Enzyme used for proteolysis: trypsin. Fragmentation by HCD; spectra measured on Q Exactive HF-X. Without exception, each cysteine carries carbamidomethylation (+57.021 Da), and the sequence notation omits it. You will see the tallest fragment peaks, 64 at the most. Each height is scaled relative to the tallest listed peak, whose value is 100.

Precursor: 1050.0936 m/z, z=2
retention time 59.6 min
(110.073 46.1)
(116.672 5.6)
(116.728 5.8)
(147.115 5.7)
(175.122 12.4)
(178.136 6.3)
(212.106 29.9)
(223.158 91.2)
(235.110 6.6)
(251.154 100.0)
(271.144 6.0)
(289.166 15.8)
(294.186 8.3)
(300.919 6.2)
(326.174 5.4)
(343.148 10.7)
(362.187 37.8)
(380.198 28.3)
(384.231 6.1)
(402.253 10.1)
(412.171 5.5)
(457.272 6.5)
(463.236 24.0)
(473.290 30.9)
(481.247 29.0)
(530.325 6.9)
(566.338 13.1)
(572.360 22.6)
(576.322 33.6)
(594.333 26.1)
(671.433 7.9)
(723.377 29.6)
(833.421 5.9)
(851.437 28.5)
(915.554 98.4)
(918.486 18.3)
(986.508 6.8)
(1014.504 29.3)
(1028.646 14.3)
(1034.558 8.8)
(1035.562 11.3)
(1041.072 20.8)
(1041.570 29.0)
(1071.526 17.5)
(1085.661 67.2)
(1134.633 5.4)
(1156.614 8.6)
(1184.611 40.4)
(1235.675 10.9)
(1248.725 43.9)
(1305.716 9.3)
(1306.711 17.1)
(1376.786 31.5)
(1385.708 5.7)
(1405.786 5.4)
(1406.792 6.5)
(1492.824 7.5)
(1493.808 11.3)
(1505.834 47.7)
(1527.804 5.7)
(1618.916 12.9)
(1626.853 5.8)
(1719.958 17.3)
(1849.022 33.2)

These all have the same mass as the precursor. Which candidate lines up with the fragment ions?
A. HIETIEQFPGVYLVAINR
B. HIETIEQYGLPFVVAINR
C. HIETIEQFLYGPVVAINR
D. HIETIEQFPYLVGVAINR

Best fit: B

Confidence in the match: 90%
Peak annotations:
m/z 110.073: immonium H
m/z 175.122: y1
m/z 223.158: a2
m/z 251.154: b2
m/z 289.166: y2
m/z 362.187: b3-H2O
m/z 380.198: b3
m/z 402.253: y3
m/z 457.272: internal IETI
m/z 463.236: b4-H2O
m/z 473.290: y4
m/z 481.247: b4
m/z 566.338: a5
m/z 572.360: y5
m/z 576.322: b5-H2O
m/z 594.333: b5
m/z 671.433: y6
m/z 723.377: b6
m/z 833.421: b7-H2O
m/z 851.437: b7
m/z 915.554: y8
m/z 986.508: a8
m/z 1014.504: b8
m/z 1028.646: y9
m/z 1041.072: parent-H2O^2
m/z 1041.570: parent-NH3^2
m/z 1071.526: b9
m/z 1085.661: y10
m/z 1156.614: a10
m/z 1184.611: b10
m/z 1248.725: y11
m/z 1376.786: y12
m/z 1505.834: y13
m/z 1527.804: b13
m/z 1618.916: y14
m/z 1719.958: y15
m/z 1849.022: y16